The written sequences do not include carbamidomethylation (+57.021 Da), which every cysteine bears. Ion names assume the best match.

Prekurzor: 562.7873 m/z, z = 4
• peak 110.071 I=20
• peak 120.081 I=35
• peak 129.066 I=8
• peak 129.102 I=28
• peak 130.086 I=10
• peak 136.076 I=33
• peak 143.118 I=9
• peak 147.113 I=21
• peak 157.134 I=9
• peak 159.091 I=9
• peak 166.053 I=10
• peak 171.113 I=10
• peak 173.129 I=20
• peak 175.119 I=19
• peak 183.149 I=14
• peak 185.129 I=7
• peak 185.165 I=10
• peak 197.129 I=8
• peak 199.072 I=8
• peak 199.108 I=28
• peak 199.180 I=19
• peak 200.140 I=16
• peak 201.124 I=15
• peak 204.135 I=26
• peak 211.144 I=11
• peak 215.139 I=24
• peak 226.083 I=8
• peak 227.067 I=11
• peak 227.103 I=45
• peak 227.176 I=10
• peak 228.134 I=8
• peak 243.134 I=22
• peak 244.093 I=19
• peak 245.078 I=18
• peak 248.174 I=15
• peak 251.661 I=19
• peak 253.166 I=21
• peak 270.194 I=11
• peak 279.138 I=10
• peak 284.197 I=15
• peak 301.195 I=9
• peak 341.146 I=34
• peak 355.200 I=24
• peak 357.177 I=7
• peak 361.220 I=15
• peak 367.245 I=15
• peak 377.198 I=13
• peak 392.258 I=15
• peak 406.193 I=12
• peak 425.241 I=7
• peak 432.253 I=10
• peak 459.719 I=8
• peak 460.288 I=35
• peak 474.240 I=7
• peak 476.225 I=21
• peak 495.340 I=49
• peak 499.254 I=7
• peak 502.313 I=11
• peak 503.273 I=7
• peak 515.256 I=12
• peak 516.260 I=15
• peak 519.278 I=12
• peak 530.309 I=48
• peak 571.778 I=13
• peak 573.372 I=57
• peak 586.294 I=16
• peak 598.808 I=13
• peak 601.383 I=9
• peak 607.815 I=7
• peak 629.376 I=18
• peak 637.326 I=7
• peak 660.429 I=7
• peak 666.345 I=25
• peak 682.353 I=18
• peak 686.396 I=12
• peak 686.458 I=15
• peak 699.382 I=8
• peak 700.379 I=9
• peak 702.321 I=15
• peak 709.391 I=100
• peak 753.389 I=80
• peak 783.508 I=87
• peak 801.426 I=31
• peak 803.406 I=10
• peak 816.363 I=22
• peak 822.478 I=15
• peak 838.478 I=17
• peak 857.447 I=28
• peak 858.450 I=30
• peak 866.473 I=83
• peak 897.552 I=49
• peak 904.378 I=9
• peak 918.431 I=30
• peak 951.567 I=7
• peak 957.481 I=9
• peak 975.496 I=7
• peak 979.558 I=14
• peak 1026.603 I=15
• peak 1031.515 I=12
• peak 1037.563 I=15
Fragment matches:
110.071 immonium H
120.081 immonium F
129.102 y1-H2O
130.086 y1-NH3
136.076 immonium Y
147.113 y1
175.119 b3-H2O^2
204.135 y2
253.166 b2-NH3
270.194 b2
367.245 b3
406.193 y4
459.719 y8^2
502.313 a4
516.260 y9^2
519.278 y5
530.309 b4
571.778 y10-H2O^2
601.383 a5
629.376 b5
637.326 y11^2
666.345 y6
686.396 b6
801.426 b7
803.406 y7
918.431 y8
957.481 b9-H2O
975.496 b9
1031.515 y9
Possible peptides:
- IRPYVGDSSLEIN(deam)HFLSDGK 99%
Elemental formula: C100H154N26O33; Calculated mass: 2247.1172 Da; Error: +1.3 ppm; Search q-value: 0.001; Source protein: Adenylosuccinate synthetase (purA, A0A857DMI8); Residues: 196-215; Organism: Dehalobacter restrictus; Observed mass: 2247.120 Da

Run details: Sample: Dehalobacter restrictus. The protease used was trypsin. Instrument used: Orbitrap Exploris 480. Fragmentation used: HCD.